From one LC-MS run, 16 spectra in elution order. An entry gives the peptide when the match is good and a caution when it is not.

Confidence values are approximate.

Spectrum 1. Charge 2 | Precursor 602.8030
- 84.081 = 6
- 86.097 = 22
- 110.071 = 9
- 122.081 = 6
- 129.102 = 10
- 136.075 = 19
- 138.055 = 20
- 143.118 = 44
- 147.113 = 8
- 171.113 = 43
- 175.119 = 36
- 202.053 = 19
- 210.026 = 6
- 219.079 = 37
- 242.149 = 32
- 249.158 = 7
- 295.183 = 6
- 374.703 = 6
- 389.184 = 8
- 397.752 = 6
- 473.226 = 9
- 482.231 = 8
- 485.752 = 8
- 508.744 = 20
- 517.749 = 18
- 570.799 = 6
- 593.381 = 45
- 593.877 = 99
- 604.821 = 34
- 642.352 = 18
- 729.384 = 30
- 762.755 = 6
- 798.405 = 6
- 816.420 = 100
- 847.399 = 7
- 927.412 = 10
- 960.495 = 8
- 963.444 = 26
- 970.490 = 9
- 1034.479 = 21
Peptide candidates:
  AVAM[+15.9949]SSTD[-18.0106]GLVR, 0.65
  AVAM[+15.9949]SST[-18.0106]DGLVR, 0.25
The doubt is over which residue is modified.
Organism: Synechocystis sp. | Observed mass: 1203.591 Da
Peaks accounted for for the first candidate: 86.097: imm L/I, 143.118: a2, 171.113: b2, 175.119: y1, 219.079: int(AM[+15.9949]), 242.149: b3, 389.184: b4, 473.226: y9-H2O++, 482.231: y9++, 485.752: y10-CH4SO++, 508.744: y10-H2O++, 517.749: y10++, 570.799: precursor-CH4SO++, 642.352: y6, 729.384: y7, 798.405: y8-H2O, 816.420: y8, 963.444: y9, 970.490: y10-CH4SO, 1034.479: y10

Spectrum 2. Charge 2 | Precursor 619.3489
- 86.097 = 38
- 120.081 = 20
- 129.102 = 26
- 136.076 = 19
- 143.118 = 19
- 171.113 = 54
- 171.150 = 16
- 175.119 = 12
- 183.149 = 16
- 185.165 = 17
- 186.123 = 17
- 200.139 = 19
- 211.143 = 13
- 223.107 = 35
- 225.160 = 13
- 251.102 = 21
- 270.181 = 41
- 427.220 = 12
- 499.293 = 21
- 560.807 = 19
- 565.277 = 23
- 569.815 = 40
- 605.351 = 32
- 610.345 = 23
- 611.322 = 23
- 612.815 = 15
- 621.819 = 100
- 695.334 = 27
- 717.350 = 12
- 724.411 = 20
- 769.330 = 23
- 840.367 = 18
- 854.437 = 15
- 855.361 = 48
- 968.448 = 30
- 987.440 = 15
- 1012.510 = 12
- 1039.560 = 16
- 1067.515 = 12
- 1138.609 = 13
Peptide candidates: no reliable match
Observed mass: 1236.683 Da

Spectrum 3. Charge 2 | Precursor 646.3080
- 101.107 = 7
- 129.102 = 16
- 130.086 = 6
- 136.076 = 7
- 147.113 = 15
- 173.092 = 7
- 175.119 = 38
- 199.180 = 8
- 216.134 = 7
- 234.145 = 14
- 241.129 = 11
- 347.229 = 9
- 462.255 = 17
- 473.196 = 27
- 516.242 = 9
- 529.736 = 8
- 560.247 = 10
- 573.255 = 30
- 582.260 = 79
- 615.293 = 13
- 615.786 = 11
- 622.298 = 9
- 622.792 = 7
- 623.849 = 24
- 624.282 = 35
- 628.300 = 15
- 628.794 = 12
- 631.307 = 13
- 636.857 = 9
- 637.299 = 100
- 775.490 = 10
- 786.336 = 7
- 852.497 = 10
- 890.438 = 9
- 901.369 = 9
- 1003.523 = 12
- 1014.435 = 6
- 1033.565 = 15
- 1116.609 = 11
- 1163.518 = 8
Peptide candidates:
  STLVIYDDLSK with a calcium ion in place of two protons (+37.947 Da) (unlocalised), 0.40
Observed mass: 1290.601 Da
Peaks accounted for: 101.107: imm K, 129.102: y1-H2O, 130.086: y1-NH3, 136.076: imm Y, 147.113: y1, 216.134: y2-H2O, 234.145: y2, 347.229: y3, 462.255: y4, 637.299: precursor-H2O++

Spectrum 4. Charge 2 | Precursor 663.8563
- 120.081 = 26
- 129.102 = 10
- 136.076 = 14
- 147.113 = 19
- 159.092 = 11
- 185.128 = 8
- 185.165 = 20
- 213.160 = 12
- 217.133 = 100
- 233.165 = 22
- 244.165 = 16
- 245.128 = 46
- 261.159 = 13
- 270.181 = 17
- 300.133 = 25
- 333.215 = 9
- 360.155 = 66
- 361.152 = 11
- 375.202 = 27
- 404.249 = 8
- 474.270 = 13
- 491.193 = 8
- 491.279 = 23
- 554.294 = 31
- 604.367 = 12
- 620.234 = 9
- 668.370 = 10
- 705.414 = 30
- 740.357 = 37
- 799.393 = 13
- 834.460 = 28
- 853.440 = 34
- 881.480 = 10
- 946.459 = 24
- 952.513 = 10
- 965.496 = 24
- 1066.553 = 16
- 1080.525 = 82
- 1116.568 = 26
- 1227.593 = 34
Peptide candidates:
  IFNVLGEPVD[-18.0106]NK, 0.80
Observed mass: 1325.698 Da
Peaks accounted for: 120.081: imm F, 129.102: y1-H2O, 147.113: y1, 233.165: a2, 261.159: b2, 270.181: int(VLG), 375.202: b3, 474.270: b4, 554.294: y5, 740.357: y7, 853.440: y8, 952.513: y9, 1066.553: b10

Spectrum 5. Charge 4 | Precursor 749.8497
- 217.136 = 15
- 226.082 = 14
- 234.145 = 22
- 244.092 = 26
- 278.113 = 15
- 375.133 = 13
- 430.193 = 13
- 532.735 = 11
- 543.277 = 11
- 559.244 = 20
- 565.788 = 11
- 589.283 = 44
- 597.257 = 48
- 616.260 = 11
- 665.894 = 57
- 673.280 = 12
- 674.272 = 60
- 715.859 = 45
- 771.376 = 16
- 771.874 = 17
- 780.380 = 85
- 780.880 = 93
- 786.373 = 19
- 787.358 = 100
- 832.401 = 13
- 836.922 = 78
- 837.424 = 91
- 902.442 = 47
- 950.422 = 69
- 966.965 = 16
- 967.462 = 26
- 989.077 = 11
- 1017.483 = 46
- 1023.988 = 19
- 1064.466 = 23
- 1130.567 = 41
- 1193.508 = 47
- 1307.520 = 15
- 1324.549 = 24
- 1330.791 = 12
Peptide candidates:
  TREGN[+0.9840]DLYNEMIESNVINADKPEESK, 0.95
PTMs: deamidation on N5 | Organism: Synechocystis sp. | Observed mass: 2995.370 Da
Peaks accounted for: 226.082: int(NE-H2O), 234.145: y2, 244.092: int(NE), 278.113: int(YN), 375.133: int(NEM), 430.193: int(ESNV), 532.735: b9++, 559.244: b5, 565.788: y10++, 589.283: y5, 597.257: b10++, 674.272: b6, 715.859: y13++, 771.376: y14-H2O++, 771.874: y14-NH3++, 780.380: y14++, 780.880: y14++ iso1, 787.358: b7, 832.401: y7, 836.922: y15++, 837.424: y15++ iso1, 902.442: y16++, 950.422: b8, 966.965: y17++, 967.462: y17++ iso1, 1017.483: y9, 1023.988: y18++, 1064.466: b9, 1130.567: y10, 1193.508: b10, 1307.520: b11-NH3, 1324.549: b11

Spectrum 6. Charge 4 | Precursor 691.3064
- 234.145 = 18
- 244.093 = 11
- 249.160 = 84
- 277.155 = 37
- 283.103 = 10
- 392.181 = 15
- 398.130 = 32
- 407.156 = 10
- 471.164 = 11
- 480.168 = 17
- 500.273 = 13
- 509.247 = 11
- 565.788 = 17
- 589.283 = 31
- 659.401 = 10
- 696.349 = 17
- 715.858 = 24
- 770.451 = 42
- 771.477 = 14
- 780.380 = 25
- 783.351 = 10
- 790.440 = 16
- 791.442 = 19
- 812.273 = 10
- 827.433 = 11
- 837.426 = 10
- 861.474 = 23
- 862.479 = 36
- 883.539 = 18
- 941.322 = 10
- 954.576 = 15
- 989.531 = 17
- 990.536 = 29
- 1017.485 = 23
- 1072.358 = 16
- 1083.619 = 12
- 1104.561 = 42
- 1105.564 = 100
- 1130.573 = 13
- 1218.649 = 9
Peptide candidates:
  EGNDLYNEMIESNVINADKPEESK with an aluminium ion in place of three protons (+23.958 Da) (unlocalised), 0.40
Observed mass: 2761.196 Da
Peaks accounted for: 234.145: y2, 283.103: b3-H2O, 392.181: int(DLY), 398.130: b4-H2O, 509.247: y9++, 565.788: y10++, 589.283: y5, 715.858: y13++, 780.380: y14++, 941.322: b8-H2O, 1017.485: y9, 1072.358: b9-H2O, 1130.573: y10

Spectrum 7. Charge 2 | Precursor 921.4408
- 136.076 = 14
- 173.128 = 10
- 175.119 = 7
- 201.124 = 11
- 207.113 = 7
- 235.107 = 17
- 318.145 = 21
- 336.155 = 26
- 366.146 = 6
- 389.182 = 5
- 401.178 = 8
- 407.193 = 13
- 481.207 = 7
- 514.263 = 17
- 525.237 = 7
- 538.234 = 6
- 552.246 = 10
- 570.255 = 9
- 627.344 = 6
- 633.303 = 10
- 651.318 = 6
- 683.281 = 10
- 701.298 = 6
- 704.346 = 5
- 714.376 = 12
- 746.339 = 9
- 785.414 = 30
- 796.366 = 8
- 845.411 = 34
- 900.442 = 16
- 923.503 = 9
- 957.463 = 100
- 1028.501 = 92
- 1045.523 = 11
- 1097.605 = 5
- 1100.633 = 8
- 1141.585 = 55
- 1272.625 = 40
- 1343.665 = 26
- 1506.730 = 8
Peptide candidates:
  YATYAMLAGDASILD[-18.0106]ER, 0.70
  YATYAMLAGDASILDE[-18.0106]R, 0.15
The doubt is over which residue is modified.
Organism: Synechocystis sp. | Observed mass: 1840.867 Da
Peaks accounted for for the first candidate: 136.076: imm Y, 173.128: int(SI-CO), 175.119: y1, 201.124: int(SI), 207.113: a2, 235.107: b2, 318.145: b3-H2O, 336.155: b3, 366.146: int(YAM), 401.178: y3, 407.193: int(ATYA), 481.207: b4-H2O, 514.263: y4, 552.246: b5-H2O, 570.255: b5, 627.344: y5, 683.281: b6-H2O, 701.298: b6, 714.376: y6, 785.414: y7, 796.366: b7-H2O, 900.442: y8, 957.463: y9, 1028.501: y10, 1141.585: y11, 1272.625: y12, 1343.665: y13, 1506.730: y14

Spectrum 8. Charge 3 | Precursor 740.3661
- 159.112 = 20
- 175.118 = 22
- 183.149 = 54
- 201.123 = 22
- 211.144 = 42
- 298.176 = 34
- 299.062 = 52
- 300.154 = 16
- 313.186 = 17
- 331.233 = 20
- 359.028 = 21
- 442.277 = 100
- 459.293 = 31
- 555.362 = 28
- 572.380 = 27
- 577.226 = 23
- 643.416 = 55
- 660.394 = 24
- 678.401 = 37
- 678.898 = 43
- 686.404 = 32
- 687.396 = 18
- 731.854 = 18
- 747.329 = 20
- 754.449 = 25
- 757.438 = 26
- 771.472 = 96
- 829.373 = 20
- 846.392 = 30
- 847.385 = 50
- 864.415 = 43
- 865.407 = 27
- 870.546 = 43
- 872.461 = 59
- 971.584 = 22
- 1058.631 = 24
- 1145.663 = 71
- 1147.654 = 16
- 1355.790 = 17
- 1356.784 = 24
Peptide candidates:
  SVCEPM[+15.9949]QTGITAIDAMIPIGR, 0.85
PTMs: oxidation on M6 | Organism: Synechocystis sp. | Observed mass: 2218.076 Da
Peaks accounted for: 159.112: a2, 175.118: y1, 300.154: int(AID), 442.277: y4, 555.362: y5, 686.404: y6, 757.438: y7, 872.461: y8

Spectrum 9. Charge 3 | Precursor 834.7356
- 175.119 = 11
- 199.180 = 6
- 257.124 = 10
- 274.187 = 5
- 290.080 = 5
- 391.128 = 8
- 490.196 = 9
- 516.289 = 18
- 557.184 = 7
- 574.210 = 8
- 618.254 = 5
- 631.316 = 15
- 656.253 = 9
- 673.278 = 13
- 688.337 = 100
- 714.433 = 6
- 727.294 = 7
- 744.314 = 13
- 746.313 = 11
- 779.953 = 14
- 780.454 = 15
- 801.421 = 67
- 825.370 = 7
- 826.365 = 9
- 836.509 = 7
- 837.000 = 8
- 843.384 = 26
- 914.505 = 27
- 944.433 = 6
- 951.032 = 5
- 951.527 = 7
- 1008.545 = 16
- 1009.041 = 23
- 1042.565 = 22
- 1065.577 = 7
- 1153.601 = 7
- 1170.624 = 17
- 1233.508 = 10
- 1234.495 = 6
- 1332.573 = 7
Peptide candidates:
  NSAGN[+0.9840]EVAVTC[+57.0215]EVQQLLGDNQVR, 0.70
  N[+0.9840]SAGNEVAVTC[+57.0215]EVQQLLGDNQVR, 0.20
The doubt is over which residue is modified.
Organism: Synechocystis sp. | Observed mass: 2501.185 Da
Peaks accounted for for the first candidate: 175.119: y1, 257.124: int(QQ), 274.187: y2, 290.080: int(C[+57.0215]E), 391.128: int(TC[+57.0215]E), 490.196: int(VTC[+57.0215]E), 516.289: y4, 557.184: b6-NH3, 574.210: b6, 631.316: y5, 656.253: b7-NH3, 673.278: b7, 688.337: y6, 727.294: b8-NH3, 744.314: b8, 801.421: y7, 825.370: b9-H2O, 826.365: b9-NH3, 843.384: b9, 914.505: y8, 944.433: b10, 1042.565: y9, 1153.601: y10-NH3, 1170.624: y10, 1233.508: b12, 1332.573: b13

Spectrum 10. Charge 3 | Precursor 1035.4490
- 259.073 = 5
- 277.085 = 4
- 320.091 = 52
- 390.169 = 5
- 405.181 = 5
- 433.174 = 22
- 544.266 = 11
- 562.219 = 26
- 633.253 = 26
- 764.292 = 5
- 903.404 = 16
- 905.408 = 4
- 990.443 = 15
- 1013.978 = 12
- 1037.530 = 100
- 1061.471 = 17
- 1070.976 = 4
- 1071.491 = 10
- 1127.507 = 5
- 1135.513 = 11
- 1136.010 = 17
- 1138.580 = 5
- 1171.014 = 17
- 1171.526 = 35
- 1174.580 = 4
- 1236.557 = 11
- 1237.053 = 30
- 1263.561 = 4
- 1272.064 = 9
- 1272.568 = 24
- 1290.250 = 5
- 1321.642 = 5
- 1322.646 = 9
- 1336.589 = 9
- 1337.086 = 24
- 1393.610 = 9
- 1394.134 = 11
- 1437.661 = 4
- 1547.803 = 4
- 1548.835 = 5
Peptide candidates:
  [+43.0058]-EM[+15.9949]IEAMAEDSSLNSTDFIASPFDHMTR, 0.90
PTMs: carbamylation on the N-terminus and oxidation on M2 | Organism: Synechocystis sp. | Observed mass: 3103.325 Da
Peaks accounted for: 320.091: b2, 390.169: int(M[+15.9949]IE), 405.181: a3, 433.174: b3, 544.266: y4, 562.219: b4, 633.253: b5, 764.292: b6, 903.404: y7, 990.443: y8, 1061.471: y9, 1070.976: y19++, 1135.513: y20++, 1136.010: y20++ iso1, 1171.014: y21++, 1171.526: y21++ iso1, 1174.580: y10, 1236.557: y22++, 1237.053: y22++ iso1, 1263.561: y23-NH3++, 1272.064: y23++, 1272.568: y23++ iso1, 1321.642: y11, 1336.589: y24++, 1337.086: y24++ iso1

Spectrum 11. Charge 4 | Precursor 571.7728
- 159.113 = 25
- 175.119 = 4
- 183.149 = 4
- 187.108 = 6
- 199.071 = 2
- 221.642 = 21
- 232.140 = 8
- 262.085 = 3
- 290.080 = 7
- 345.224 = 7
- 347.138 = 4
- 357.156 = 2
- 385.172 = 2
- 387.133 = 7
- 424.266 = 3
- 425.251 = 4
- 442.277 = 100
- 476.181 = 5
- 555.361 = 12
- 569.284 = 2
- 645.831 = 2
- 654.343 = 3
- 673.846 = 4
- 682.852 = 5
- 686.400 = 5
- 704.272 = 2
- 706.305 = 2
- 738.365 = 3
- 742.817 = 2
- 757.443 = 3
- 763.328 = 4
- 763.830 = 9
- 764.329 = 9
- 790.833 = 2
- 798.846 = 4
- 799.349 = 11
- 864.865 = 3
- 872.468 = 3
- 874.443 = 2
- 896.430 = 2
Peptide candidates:
  SVC[+57.0215]EPMQTGITAIDAMIPIGR plus an aluminium ion in place of three protons (+23.958 Da), site not determined, 0.90
Organism: Synechocystis sp. | Observed mass: 2283.062 Da
Peaks accounted for: 159.113: a2, 175.119: y1, 187.108: b2, 221.642: y4++, 232.140: y2, 262.085: int(C[+57.0215]E-CO), 290.080: int(C[+57.0215]E), 345.224: y3, 347.138: b3, 357.156: int(PMQ), 387.133: int(C[+57.0215]EP), 424.266: y4-H2O, 425.251: y4-NH3, 442.277: y4, 476.181: b4, 555.361: y5, 686.400: y6, 704.272: b6, 757.443: y7, 896.430: y8

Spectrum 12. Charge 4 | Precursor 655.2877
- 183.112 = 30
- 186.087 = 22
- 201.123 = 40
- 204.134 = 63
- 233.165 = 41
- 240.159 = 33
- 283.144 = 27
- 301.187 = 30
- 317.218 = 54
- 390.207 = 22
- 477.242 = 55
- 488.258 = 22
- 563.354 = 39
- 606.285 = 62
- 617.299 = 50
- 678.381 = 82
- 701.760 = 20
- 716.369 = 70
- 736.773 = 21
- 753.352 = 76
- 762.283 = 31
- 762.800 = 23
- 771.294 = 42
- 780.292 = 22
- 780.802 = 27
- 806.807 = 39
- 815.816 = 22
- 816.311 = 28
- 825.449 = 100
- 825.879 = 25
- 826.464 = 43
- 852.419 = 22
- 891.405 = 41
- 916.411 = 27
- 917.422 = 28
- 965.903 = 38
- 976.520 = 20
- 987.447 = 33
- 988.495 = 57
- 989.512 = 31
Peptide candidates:
  EVASGLMSSDDAAEASAYFDFVIGK and a calcium ion in place of two protons (+37.947 Da), position not fixed by the fragments, 0.40
Observed mass: 2617.122 Da
Peaks accounted for: 201.123: a2, 204.134: y2, 317.218: y3, 563.354: y5, 678.381: y6, 825.449: y7, 965.903: y18++

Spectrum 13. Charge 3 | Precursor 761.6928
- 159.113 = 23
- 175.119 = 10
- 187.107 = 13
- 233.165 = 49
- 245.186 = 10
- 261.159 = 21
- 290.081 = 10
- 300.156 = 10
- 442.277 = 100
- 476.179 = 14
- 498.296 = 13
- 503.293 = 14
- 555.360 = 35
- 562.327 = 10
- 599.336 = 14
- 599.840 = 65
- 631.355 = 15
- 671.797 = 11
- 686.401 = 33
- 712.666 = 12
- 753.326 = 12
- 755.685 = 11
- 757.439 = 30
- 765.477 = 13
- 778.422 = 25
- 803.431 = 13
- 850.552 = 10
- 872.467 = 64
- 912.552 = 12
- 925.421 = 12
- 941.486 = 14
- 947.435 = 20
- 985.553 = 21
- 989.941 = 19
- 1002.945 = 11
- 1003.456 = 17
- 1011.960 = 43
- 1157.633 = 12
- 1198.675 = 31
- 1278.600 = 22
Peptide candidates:
  FLEGSELNELTAYFQSGALR, carrying a calcium ion in place of two protons (+37.947 Da) at an undetermined site, 0.40
Observed mass: 2282.057 Da
Peaks accounted for: 175.119: y1, 233.165: a2, 261.159: b2, 300.156: int(LEG), 503.293: y5, 631.355: y6, 712.666: y19+++, 755.685: precursor-H2O+++, 778.422: y7, 941.486: y8, 947.435: y17++, 1002.945: y18-H2O++, 1003.456: y18-NH3++, 1011.960: y18++

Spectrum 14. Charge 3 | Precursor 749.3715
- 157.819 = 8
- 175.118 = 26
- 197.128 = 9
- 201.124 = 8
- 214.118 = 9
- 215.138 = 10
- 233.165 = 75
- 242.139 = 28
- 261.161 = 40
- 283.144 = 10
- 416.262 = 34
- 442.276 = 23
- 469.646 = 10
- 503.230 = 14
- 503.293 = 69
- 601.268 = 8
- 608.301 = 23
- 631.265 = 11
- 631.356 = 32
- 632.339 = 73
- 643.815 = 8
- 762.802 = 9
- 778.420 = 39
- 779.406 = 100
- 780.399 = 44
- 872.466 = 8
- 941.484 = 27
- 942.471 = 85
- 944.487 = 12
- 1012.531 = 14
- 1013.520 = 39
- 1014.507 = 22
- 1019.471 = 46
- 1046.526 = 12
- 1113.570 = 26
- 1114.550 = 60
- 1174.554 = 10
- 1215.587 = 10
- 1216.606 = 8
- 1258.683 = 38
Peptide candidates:
  FLEGSELNELTAYFQ[+0.9840]SGALR, 0.95
PTMs: deamidation on Q15 | Organism: Synechocystis sp. | Observed mass: 2245.093 Da
Peaks accounted for: 175.118: y1, 197.128: int(LT-H2O), 215.138: int(LT), 233.165: a2, 261.161: b2, 416.262: y4, 503.293: y5, 632.339: y6, 779.406: y7, 942.471: y8, 1013.520: y9, 1019.471: b9, 1114.550: y10, 1215.587: b11-H2O

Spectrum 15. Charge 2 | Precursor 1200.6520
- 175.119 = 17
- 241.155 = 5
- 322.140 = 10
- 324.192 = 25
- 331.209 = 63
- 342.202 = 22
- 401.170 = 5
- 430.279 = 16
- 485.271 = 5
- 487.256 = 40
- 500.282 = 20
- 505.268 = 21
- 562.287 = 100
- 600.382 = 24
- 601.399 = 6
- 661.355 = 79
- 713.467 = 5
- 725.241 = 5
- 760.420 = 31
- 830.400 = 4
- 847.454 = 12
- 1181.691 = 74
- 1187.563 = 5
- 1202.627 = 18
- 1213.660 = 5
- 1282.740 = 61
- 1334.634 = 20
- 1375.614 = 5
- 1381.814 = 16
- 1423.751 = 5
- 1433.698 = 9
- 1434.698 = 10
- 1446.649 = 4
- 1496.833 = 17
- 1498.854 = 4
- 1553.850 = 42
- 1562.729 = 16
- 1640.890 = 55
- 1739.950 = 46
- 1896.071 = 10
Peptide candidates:
  [+27.9949]-LVTYGVVSGDVTPIEEIGLVGVR, 0.90
PTMs: formylation on the N-terminus | Organism: Synechocystis sp. | Observed mass: 2399.289 Da
Peaks accounted for: 175.119: y1, 241.155: b2, 322.140: int(TYG), 324.192: b3-H2O, 331.209: y3, 342.202: b3, 430.279: y4, 487.256: b4-H2O, 505.268: b4, 562.287: b5, 600.382: y6, 661.355: b6, 713.467: y7, 760.420: b7, 847.454: b8, 1181.691: y11, 1282.740: y12, 1381.814: y13, 1496.833: y14, 1553.850: y15, 1640.890: y16, 1739.950: y17, 1896.071: y19

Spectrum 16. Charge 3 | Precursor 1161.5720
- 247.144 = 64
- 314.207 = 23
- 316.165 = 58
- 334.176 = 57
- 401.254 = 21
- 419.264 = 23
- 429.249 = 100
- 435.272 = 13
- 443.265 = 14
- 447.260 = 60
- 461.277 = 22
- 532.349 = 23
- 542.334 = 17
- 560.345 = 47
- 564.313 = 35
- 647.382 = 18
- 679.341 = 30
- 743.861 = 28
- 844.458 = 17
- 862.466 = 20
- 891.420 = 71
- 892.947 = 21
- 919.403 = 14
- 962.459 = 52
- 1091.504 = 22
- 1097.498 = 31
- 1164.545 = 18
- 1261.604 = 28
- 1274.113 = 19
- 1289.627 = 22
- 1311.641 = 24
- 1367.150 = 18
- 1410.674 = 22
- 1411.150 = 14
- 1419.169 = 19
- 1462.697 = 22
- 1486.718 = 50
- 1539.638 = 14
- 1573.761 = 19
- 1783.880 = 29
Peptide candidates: unidentified
Observed mass: 3481.694 Da

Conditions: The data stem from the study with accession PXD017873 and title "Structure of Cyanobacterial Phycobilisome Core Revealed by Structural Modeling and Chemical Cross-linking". Organism(s): Synechocystis sp. PCC 6803 substr. GT-S. The study aims to model the structure of the cyanobacterial phycobilisome core and its coupling to the photosystems. Isolated phycobilisome core preparations were cross-linked with an isotope-coded cross-linker, and the cross-links were identified by mass spectrometry. The cross-link restraints were combined with homology modeling. The sample: treatment: BS3 chemical cross-linking. The digestion used trypsin. MS instrument: Q Exactive HF.